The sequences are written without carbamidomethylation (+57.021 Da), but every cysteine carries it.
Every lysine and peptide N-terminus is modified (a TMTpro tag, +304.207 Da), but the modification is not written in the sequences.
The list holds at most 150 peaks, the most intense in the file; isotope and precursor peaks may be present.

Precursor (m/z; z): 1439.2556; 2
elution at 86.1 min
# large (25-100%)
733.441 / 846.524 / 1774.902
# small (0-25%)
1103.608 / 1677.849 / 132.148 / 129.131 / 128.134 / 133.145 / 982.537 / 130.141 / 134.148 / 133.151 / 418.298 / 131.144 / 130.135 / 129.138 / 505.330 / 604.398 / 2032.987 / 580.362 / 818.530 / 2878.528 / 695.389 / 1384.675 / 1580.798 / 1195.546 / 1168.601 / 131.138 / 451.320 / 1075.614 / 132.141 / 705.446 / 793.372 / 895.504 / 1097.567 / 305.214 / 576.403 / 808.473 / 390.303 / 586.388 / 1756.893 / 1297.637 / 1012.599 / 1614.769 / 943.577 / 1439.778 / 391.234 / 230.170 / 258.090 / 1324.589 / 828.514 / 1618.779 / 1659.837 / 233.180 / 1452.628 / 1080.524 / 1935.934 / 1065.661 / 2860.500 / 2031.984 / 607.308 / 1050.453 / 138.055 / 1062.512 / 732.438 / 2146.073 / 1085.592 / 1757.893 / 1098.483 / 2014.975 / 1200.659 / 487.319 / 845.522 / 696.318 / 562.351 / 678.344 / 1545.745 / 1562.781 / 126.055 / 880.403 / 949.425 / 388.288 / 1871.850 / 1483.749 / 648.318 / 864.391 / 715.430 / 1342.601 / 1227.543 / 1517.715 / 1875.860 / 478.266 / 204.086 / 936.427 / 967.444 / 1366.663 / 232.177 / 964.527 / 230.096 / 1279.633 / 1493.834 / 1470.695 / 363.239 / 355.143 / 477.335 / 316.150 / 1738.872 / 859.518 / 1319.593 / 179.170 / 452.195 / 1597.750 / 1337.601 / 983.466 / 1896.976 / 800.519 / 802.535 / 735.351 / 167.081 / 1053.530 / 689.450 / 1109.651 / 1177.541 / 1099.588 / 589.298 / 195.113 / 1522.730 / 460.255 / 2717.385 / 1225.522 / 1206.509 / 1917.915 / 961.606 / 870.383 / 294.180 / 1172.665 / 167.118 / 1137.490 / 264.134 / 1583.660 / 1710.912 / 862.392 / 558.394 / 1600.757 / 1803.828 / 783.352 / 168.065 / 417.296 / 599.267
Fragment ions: 733.441 is b4, 846.524 is b5, 1774.902 is y14, 1103.608 is b7, 1677.849 is y13, 132.148 is reporter ion, 129.131 is reporter ion, 128.134 is reporter ion, 133.145 is reporter ion, 982.537 is y6, 130.141 is reporter ion, 134.148 is reporter ion, 133.151 is reporter ion, 418.298 is b1, 131.144 is reporter ion, 130.135 is reporter ion, 129.138 is reporter ion, 505.330 is b2, 604.398 is b3, 580.362 is y2, 818.530 is a5, 695.389 is y3, 1384.675 is y10, 1580.798 is y12, 1168.601 is y8, 131.138 is reporter ion, 451.320 is y1, 1075.614 is a7, 132.141 is reporter ion, 705.446 is a4, 895.504 is y5, 1097.567 is y7, 305.214 is intact tag, 576.403 is a3, 808.473 is y4, 390.303 is a1, 586.388 is b3-H2O, 1756.893 is y14-H2O, 1297.637 is y9, 943.577 is b6, 391.234 is PPPV internal, 258.090 is PC internal, 828.514 is b5-H2O, 1659.837 is y13-H2O, 2031.984 is y16, 607.308 is PPPVSE internal, 1085.592 is b7-H2O, 1757.893 is y14-H2O M+1, 2014.975 is y16-NH3, 1200.659 is b8, 487.319 is b2-H2O, 562.351 is y2-H2O, 1562.781 is y12-H2O, 1483.749 is y11, 648.318 is PCPPPV internal, 715.430 is b4-H2O, 478.266 is PPPVS internal, 1366.663 is y10-H2O, 964.527 is y6-H2O, 230.096 is PC-CO internal, 1279.633 is y9-H2O, 1493.834 is b11, 355.143 is PCP internal, 477.335 is a2, 316.150 is SVE internal, 452.195 is PCPP internal, 195.113 is PP internal, 1917.915 is y15-NH3, 294.180 is PPV internal, 1172.665 is a8, 167.118 is PP-CO internal, 599.267 is PVSEAD internal
Best candidate: LSVEIPCPPPVSEADSSIDEK
Posterior probability: 99%
Modified residues: only the fixed ones
Precursor error: -0.3 ppm
Explained intensity: 85%
Bonds covered: 20 of 20
Protein's organism: Rattus norvegicus
Observed mass: 2876.497 Da

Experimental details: Organism of origin: Rattus norvegicus. Sample conditions: material: hippocampus; time: aged (70 weeks old at start); tmt mix: ethanol gavage and water gavage rats; fraction: 21. The digesting enzyme was trypsin. The instrument used was Q Exactive HF.